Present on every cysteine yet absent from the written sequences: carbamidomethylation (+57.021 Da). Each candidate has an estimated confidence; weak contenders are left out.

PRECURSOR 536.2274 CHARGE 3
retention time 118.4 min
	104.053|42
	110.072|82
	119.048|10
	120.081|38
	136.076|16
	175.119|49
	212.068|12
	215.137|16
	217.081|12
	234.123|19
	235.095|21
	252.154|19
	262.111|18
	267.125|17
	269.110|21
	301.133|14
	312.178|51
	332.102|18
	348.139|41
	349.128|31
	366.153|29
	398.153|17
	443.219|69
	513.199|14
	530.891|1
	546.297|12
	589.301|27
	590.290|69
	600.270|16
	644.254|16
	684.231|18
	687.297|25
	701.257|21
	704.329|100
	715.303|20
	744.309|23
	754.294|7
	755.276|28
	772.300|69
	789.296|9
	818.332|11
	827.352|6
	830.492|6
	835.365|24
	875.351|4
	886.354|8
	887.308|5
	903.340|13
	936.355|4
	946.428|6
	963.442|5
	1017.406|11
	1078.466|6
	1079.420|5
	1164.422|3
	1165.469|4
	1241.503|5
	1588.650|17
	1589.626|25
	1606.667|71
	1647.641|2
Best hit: NNHYDGAMNFMHR [almost certain, 99%]
Formula: C67H95N23O20S2; Calculated monoisotopic mass: 1605.6565 Da; Precursor error: +2.4 ppm; Explained intensity: 72%; Bond coverage: 10 of 12; Precursor neutral mass: 1605.660 Da
What each peak is:
	104.053|42 = imm(M)
	110.072|82 = imm(H)
	119.048|10 = ?
	120.081|38 = imm(F)
	136.076|16 = imm(Y)
	175.119|49 = y1
	212.068|12 = b2-NH3
	215.137|16 = ?
	217.081|12 = ?
	234.123|19 = ?
	235.095|21 = ?
	252.154|19 = ?
	262.111|18 = ?
	267.125|17 = ?
	269.110|21 = ?
	301.133|14 = internal HY
	312.178|51 = y2
	332.102|18 = ?
	348.139|41 = b3-H2O
	349.128|31 = b3-NH3
	366.153|29 = b3
	398.153|17 = ?
	443.219|69 = y3
	513.199|14 = ?
	530.891|1 = ?
	546.297|12 = ?
	589.301|27 = ?
	590.290|69 = y4
	600.270|16 = ?
	644.254|16 = b5
	684.231|18 = b6-NH3
	687.297|25 = y5-NH3
	701.257|21 = b6
	704.329|100 = y5
	715.303|20 = ?
	744.309|23 = a7
	754.294|7 = b7-H2O
	755.276|28 = b7-NH3
	772.300|69 = b7
	789.296|9 = ?
	818.332|11 = y6-NH3
	827.352|6 = ?
	830.492|6 = ?
	835.365|24 = y6
	875.351|4 = a8
	886.354|8 = ?
	887.308|5 = ?
	903.340|13 = b8
	936.355|4 = ?
	946.428|6 = ?
	963.442|5 = y8
	1017.406|11 = ?
	1078.466|6 = y9
	1079.420|5 = ?
	1164.422|3 = ?
	1165.469|4 = ?
	1241.503|5 = y10
	1588.650|17 = ?
	1589.626|25 = ?
	1606.667|71 = precursor
	1647.641|2 = ?

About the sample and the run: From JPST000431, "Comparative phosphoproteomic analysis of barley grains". Conditions of this sample: organism: Hordeum vulgare; material: seed embryo; extract: phosphopeptide enrichment (HAMMOC). Proteolysis: trypsin. Spectra from TripleTOF 5600.